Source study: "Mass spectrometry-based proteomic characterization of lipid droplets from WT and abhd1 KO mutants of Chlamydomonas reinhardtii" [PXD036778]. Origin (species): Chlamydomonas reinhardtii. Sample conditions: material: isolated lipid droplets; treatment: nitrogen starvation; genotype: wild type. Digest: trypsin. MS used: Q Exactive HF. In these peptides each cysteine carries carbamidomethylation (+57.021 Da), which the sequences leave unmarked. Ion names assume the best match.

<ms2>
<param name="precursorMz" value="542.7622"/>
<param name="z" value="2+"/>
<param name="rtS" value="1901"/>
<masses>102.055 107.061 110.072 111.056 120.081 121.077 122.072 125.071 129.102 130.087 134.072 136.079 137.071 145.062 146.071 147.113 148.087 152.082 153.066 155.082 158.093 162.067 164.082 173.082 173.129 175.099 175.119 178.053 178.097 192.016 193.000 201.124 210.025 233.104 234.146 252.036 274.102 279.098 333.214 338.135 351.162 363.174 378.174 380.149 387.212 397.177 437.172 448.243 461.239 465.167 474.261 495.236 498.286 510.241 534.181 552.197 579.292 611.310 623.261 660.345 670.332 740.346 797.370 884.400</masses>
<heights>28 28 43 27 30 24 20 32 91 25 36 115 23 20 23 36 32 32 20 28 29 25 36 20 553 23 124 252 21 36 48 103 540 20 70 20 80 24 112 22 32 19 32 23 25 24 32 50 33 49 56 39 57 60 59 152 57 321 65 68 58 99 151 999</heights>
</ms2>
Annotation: 147.11 = y1+ | 234.15 = y2+ | 333.21 = y3+ | 448.24 = y4+ | 611.31 = y5+ | 740.35 = y6+ | 797.37 = y7+ | 884.40 = y8+ | 201.12 = b2+ | 129.10 = y1-H2O+ | 130.09 = y1-NH3+ | 173.13 = a2+ | 145.06 = int(SG) | 274.10 = int(SGE) | 279.10 = int(YD) | 465.17 = int(GEYD) | 102.06 = imm(E)
Top hit: SISGEYDVSK
Conf.: 0.99
PTMs: none | Calculated mass: 1083.5084 Da | Error: +1.3 ppm | Matched intensity: 52% | Precursor neutral mass: 1083.510 Da | Order not fixed by the main ion series: S1-I2